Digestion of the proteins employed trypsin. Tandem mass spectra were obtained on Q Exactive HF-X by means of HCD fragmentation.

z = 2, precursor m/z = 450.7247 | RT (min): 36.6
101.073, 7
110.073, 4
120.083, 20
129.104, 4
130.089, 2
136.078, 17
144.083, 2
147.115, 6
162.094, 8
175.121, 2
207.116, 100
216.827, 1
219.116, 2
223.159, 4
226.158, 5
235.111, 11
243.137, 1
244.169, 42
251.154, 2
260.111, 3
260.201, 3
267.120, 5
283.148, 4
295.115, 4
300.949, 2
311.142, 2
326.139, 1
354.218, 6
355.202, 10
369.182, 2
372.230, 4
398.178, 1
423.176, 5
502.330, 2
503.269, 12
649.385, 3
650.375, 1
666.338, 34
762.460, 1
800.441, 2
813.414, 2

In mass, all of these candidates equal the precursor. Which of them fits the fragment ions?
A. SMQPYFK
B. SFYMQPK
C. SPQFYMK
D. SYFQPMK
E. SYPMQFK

It is B, SFYMQPK. b and y ion matches: 1 for A, 7 for B, 1 for C, 3 for D and 1 for E.

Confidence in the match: almost certain
Annotation:
101.073 → imm Q
120.083 → imm F
129.104 → y1-H2O+
130.089 → y1-NH3+
136.078 → imm Y
147.115 → y1+
207.116 → a2+
226.158 → y2-H2O+
235.111 → b2+
244.169 → y2+
260.111 → MQ internal
267.120 → YM-CO internal
283.148 → FY-CO internal
295.115 → YM internal
311.142 → FY internal
354.218 → y3-H2O+
355.202 → y3-NH3+
372.230 → y3+
398.178 → b3+
423.176 → YMQ internal
503.269 → y4+
666.338 → y5+
813.414 → y6+